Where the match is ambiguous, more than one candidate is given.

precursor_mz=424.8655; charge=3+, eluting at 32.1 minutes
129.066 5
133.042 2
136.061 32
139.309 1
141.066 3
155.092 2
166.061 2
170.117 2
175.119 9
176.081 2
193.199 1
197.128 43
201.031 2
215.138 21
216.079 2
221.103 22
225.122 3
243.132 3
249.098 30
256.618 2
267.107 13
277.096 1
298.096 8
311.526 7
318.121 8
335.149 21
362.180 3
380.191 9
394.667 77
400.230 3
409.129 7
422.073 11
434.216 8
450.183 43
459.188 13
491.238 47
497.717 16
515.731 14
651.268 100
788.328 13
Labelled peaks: 175.119 is y1+, 335.149 is y2+, 434.216 is y3+, 491.238 is y4+, 651.268 is y5+, 788.328 is y6+, 394.667 is y6++, 459.188 is y7++, 515.731 is y8++, 243.132 is b2+, 318.121 is y2-NH3+, 450.183 is y7-H2O++, 225.122 is b2-H2O+, 215.138 is a2+, 249.098 is int. EH-H2O, 267.107 is int. EH, 298.096 is int. HC[Carbamidomethyl], 362.180 is int. LEH-H2O, 380.191 is int. LEH, 133.042 is immonium C(cam)
Call: ELLEHC[Carbamidomethyl]GVC[Carbamidomethyl]R
Reliability: almost certain
Molecular formula: C51H85N17O17S2; Monoisotopic mass: 1271.5751 Da; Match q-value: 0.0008; Source protein: Transcription intermediary factor 1-beta (TRIM28, Q13263); Position in protein: 60-69; Peptide ends: one end was not made by the enzyme

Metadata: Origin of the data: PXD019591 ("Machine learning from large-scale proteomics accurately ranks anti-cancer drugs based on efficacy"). The origin of the sample is Homo sapiens. Experimental condition: material: cancer cell line. Enzymatic digestion was performed using trypsin. The instrument used was Q Exactive Plus.